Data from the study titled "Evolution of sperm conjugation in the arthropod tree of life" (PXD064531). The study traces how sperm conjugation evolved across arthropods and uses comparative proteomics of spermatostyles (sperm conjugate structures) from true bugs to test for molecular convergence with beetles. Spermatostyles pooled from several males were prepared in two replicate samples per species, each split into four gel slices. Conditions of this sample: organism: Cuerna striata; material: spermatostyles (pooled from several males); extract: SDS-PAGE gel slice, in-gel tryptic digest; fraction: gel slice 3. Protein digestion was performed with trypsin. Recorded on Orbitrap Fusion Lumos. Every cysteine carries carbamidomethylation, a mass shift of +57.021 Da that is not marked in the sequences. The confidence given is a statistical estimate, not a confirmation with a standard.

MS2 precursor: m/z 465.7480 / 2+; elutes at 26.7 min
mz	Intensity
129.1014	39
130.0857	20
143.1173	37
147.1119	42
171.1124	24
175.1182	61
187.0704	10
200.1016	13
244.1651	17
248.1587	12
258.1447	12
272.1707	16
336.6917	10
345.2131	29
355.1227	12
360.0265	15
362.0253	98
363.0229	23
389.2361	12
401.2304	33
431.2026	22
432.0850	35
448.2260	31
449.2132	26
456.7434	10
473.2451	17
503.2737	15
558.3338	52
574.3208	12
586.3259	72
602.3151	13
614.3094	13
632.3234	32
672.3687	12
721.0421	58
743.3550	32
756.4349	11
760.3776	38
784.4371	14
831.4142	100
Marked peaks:
ion	m/z
y1-H2O	129.1014
y1-NH3	130.0857
a2	143.1173
y1	147.1119
b2	171.1124
y2-H2O	258.1447
y3	389.2361
precursor-H2O++	456.7434
y4	503.2737
y5-H2O	614.3094
y5	632.3234
y6-NH3	743.3550
y6	760.3776
y7	831.4142
Top candidate: VAQENIEK, probability 0.99
PTMs: none | Molecular formula: C39H67N11O15 | Monoisotopic mass: 929.4818 Da | Mass error: -0.4 ppm | Explained intensity: 37% | Bonds covered: 6 of 7 | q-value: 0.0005 | Neutral mass: 929.481 Da | Residues whose order the peaks leave open: I6-E7